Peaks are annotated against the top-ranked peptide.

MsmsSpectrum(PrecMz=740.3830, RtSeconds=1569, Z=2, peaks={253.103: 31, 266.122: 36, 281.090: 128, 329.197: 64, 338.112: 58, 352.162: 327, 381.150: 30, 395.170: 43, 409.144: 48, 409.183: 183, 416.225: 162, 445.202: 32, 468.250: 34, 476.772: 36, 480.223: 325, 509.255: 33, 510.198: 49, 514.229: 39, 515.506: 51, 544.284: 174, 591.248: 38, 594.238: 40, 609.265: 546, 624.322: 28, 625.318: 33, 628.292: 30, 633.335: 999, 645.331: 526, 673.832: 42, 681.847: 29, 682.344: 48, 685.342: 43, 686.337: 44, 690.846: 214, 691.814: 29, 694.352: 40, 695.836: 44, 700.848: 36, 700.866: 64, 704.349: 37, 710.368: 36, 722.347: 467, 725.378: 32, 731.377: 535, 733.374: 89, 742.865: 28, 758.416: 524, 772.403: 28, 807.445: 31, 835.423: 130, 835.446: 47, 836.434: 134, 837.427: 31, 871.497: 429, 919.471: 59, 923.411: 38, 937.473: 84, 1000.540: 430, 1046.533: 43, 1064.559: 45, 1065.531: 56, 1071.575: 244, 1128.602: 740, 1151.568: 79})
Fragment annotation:
633.335: y12++
1128.602: y11
609.265: b6
731.377: precursor-H2O++
645.331: y6
758.416: y7
722.347: b7
1000.540: y9
871.497: y8
352.162: b3
480.223: b5
1071.575: y10
690.846: y13++
409.183: b4
544.284: y5
416.225: y4
836.434: b8 iso1
835.423: b8
1151.568: b11
329.197: y3
682.344: y13-H2O++ iso1
395.170: internal HGAE
1046.533: b10-H2O
694.352: a7
591.248: b6-H2O
381.150: internal DHGA
681.847: y13-H2O++
624.322: y12-H2O++
Top hit: VDHGAEIITQSPGR (99%)
Molecular formula: C62H102N20O22
Calculated mass: 1478.7478 Da
Error: +2.5 ppm
Protein's organism: Homo sapiens
Measured neutral mass: 1478.751 Da

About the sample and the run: Source organism: Homo sapiens. Recorded for this sample: material: cerebral cortex; clinical group: chronic traumatic encephalopathy; extract: sarkosyl-insoluble fraction. For digestion, trypsin was used. Instrument | timsTOF Pro.